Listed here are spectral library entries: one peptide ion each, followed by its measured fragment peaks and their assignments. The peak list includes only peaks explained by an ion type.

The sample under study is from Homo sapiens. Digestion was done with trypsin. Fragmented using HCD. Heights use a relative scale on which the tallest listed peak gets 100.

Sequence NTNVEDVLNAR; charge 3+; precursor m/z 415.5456
158.092 8 y1-NH3
175.119 24 y1
186.088 4 internal NA
186.124 10 internal NV-CO
188.102 3 a2
199.071 7 b2-NH3
214.118 6 internal NV
216.098 35 b2
228.133 4 internal LN
229.131 7 y2-NH3
246.156 15 y2
312.130 5 b3-H2O
313.113 4 b3-NH3
330.141 10 b3
343.172 18 y3-NH3
360.199 76 y3
401.214 5 a4
411.198 5 b4-H2O
412.182 5 b4-NH3
429.209 21 b4
456.257 7 y4-NH3
458.190 4 internal NVED
473.283 100 y4
541.228 5 b5-NH3
572.351 12 y5
655.268 5 b6-H2O
656.255 6 b6-NH3
673.277 5 b6
687.378 13 y6
Confidence: firm